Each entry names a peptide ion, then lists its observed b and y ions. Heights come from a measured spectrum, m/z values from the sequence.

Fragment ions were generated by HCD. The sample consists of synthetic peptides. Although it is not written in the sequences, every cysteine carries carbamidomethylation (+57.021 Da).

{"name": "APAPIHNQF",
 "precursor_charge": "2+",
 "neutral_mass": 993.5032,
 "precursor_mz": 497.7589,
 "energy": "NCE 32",
 "mz": [166.086, 169.097, 240.134, 294.145, 337.187, 351.190, 378.195, 408.188, 413.714, 415.219, 450.271, 462.240, 545.247, 587.330, 658.331, 701.373, 755.383, 826.421, 829.432, 923.473],
 "intensity": [11.0, 100.0, 25.0, 3.0, 2.0, 3.0, 20.0, 6.0, 2.0, 3.0, 2.0, 45.0, 42.0, 4.0, 5.0, 5.0, 89.0, 50.0, 3.0, 9.0],
 "ann": ["y1", "b2", "b3", "y2", "b4", "b7²⁺", "y6²⁺", "y3", "y7²⁺", "b8²⁺", "b5", "y8²⁺", "y4", "b6", "y5", "b7", "y6", "y7", "b8", "y8"]}

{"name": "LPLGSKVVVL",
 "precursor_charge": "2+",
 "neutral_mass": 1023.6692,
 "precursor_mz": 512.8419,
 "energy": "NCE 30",
 "mz": [132.102, 211.144, 231.170, 324.228, 348.226, 381.250, 397.760, 447.295, 596.377, 695.445, 701.456, 794.513, 814.540, 893.582],
 "intensity": [61.0, 100.0, 29.0, 14.0, 9.0, 5.0, 24.0, 13.0, 11.0, 21.0, 23.0, 43.0, 46.0, 19.0],
 "ann": ["y1", "b2", "y2", "b3", "b7²⁺", "b4", "b8²⁺", "b9²⁺", "b6", "b7", "y7", "b8", "y8", "b9"]}

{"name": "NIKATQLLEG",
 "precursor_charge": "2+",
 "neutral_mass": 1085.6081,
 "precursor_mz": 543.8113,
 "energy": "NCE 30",
 "mz": [205.082, 228.134, 318.166, 328.690, 356.229, 385.232, 427.266, 431.250, 441.774, 506.295, 528.314, 656.373, 769.457, 859.488, 882.541],
 "intensity": [23.4, 12.8, 14.9, 21.3, 4.3, 23.4, 4.3, 1.1, 4.3, 1.1, 5.3, 64.9, 100.0, 11.7, 20.2],
 "ann": ["y2", "b2", "y3", "b6²⁺", "b3", "b7²⁺", "b4", "y4", "b8²⁺", "b9²⁺", "b5", "b6", "b7", "y8", "b8"]}

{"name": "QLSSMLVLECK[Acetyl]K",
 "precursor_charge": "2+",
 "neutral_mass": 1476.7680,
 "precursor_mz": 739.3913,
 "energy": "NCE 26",
 "mz": [147.113, 242.150, 317.218, 329.182, 477.249, 547.254, 606.292, 660.339, 719.376, 818.444, 931.528, 1062.569, 1149.601, 1236.633],
 "intensity": [20.0, 30.0, 30.0, 6.0, 32.0, 5.0, 46.0, 6.0, 100.0, 72.0, 53.0, 22.0, 22.0, 87.0],
 "ann": ["y1", "b2", "y2", "b3", "y3", "b5", "y4", "b6", "y5", "y6", "y7", "y8", "y9", "y10"]}

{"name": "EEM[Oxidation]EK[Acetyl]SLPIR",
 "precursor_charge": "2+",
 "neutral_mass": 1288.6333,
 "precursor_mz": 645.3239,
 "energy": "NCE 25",
 "mz": [175.119, 259.092, 288.203, 378.242, 385.256, 406.128, 442.764, 498.340, 516.281, 580.803, 585.372, 705.276, 755.477, 884.520, 1031.555],
 "intensity": [13.0, 4.0, 4.0, 1.0, 100.0, 5.0, 1.0, 22.0, 26.0, 2.0, 66.0, 2.0, 21.0, 18.0, 6.0],
 "ann": ["y1", "b2", "y2", "y6²⁺", "y3", "b3", "y7²⁺", "y4", "y8²⁺", "y9²⁺", "y5", "b5", "y6", "y7", "y8"]}

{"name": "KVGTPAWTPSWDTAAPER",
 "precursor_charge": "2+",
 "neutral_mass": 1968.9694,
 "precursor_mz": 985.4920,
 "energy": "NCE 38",
 "mz": [175.119, 228.171, 285.192, 386.240, 401.214, 472.251, 543.289, 565.267, 644.336, 759.363, 841.457, 945.442, 1032.474, 1129.527, 1230.575, 1416.654, 1487.691, 1584.744],
 "intensity": [21.0, 3.0, 3.0, 10.0, 23.0, 10.0, 11.0, 6.0, 76.0, 12.0, 2.0, 9.0, 8.0, 100.0, 32.0, 15.0, 7.0, 35.0],
 "ann": ["y1", "b2", "b3", "b4", "y3", "y4", "y5", "y10²⁺", "y6", "y7", "b8", "y8", "y9", "y10", "y11", "y12", "y13", "y14"]}

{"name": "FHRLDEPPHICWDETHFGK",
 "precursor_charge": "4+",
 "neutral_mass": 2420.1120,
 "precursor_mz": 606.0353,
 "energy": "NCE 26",
 "mz": [335.177, 351.203, 399.698, 448.225, 468.228, 541.917, 565.281, 568.596, 589.309, 646.790, 669.347, 758.688, 759.009, 763.846, 798.389, 852.391, 916.912, 1019.458],
 "intensity": [66.7, 66.7, 33.3, 66.7, 66.7, 100.0, 100.0, 66.7, 33.3, 66.7, 66.7, 100.0, 100.0, 33.3, 100.0, 66.7, 66.7, 33.3],
 "ann": ["b5²⁺", "y3", "b6²⁺", "b7²⁺", "b11³⁺", "y13³⁺", "b9²⁺", "b13³⁺", "y5", "y10²⁺", "b5", "y18³⁺", "b18³⁺", "y12²⁺", "b6", "b13²⁺", "b14²⁺", "y8"]}

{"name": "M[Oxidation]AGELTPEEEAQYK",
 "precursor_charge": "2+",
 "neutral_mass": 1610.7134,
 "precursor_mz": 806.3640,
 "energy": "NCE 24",
 "mz": [219.080, 276.101, 310.176, 405.144, 509.272, 518.228, 619.276, 993.452, 1094.500, 1207.584, 1336.627, 1393.648],
 "intensity": [25.0, 4.0, 5.0, 20.0, 5.0, 16.0, 19.0, 100.0, 51.0, 19.0, 5.0, 11.0],
 "ann": ["b2", "b3", "y2", "b4", "y4", "b5", "b6", "y8", "y9", "y10", "y11", "y12"]}

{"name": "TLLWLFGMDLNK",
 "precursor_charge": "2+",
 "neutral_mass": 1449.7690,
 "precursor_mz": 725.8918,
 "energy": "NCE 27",
 "mz": [147.113, 215.139, 261.156, 328.223, 374.240, 489.267, 514.302, 562.284, 618.826, 620.307, 627.386, 677.329, 774.455, 824.397, 937.481, 1123.560, 1236.645],
 "intensity": [4.0, 75.0, 8.0, 41.0, 7.0, 8.0, 27.0, 4.0, 7.0, 7.0, 13.0, 51.0, 3.0, 100.0, 90.0, 74.0, 35.0],
 "ann": ["y1", "b2", "y2", "b3", "y3", "y4", "b4", "y9²⁺", "y10²⁺", "y5", "b5", "y6", "b6", "y7", "y8", "y9", "y10"]}